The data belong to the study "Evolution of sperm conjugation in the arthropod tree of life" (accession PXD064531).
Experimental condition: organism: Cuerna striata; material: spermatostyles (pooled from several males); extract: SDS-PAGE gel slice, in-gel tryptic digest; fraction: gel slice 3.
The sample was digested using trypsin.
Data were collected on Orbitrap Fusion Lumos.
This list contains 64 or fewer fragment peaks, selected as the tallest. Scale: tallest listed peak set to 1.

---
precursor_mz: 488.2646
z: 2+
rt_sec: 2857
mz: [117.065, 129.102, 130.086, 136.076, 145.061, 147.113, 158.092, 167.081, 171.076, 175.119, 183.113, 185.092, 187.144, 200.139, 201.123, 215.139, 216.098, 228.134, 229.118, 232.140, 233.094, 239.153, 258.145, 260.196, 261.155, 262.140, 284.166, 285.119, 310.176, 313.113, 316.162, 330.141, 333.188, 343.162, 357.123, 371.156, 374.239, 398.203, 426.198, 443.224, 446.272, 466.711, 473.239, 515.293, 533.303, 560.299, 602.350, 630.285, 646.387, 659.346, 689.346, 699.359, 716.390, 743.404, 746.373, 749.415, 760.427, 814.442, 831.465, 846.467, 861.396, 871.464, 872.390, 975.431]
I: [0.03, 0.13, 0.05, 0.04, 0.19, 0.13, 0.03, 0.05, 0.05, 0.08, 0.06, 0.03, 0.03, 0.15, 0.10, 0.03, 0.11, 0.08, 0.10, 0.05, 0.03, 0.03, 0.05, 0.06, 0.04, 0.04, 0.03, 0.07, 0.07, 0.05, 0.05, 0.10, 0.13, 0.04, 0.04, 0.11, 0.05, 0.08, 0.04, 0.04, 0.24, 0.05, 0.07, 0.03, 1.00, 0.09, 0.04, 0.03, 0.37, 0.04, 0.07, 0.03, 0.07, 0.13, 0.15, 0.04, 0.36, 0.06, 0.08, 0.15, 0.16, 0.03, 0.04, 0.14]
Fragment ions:
y1+ +R 175.12
y2+ +G 232.14
y3+ +T 333.19
y4+ +L 446.27
y5+ +S 533.30
y6+ +L 646.39
y7+ +N 760.43
y8+ +A 831.47
b2+ +SG 145.06
b3+ +A 216.10
b4+ +N 330.14
b5+ +L 443.22
y1-NH3+ 158.09
y3-NH3+ 316.16
y5-H2O+ 515.29
y7-NH3+ 743.40
y8-NH3+ 814.44
y9-NH3+ 871.46
b4-NH3+ 313.11
b5-NH3+ 426.20
a2+ 117.07
LS-H2O internal 183.11
LT-CO internal 187.14
NL-CO internal 200.14
LS internal 201.12
LT internal 215.14
NL internal 228.13
Peptide matches:
- SGANLSLTGR (confident)
Elemental formula: C39H70N14O15; Calculated monoisotopic mass: 974.5145 Da; Matched intensity: 59%